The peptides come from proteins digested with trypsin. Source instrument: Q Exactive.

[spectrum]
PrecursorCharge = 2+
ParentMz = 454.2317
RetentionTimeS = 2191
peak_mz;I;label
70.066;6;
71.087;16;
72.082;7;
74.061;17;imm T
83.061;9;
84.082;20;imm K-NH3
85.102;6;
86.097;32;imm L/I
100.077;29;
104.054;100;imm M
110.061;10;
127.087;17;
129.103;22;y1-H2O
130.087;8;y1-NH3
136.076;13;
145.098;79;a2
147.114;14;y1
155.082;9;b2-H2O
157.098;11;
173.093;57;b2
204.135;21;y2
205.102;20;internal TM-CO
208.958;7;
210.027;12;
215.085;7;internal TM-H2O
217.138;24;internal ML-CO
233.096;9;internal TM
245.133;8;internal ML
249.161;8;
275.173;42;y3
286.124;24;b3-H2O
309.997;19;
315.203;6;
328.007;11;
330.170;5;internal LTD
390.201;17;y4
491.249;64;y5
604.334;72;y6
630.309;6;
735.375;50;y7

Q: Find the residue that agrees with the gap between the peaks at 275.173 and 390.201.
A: With a residue mass of 115.027, aspartate (D) matches the gap of 115.028.

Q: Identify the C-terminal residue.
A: K, lysine.

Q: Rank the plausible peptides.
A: ATMLTDAGK
ID confidence: 99%
Alternatives: none

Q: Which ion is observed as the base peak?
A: The peak at m/z 104.054 is imm M: the immonium ion of methionine.

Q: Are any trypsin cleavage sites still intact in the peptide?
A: Missed cleavages: none.

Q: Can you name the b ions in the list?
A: b2.

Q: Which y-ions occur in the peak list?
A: y1, y2, y3, y4, y5, y6 and y7.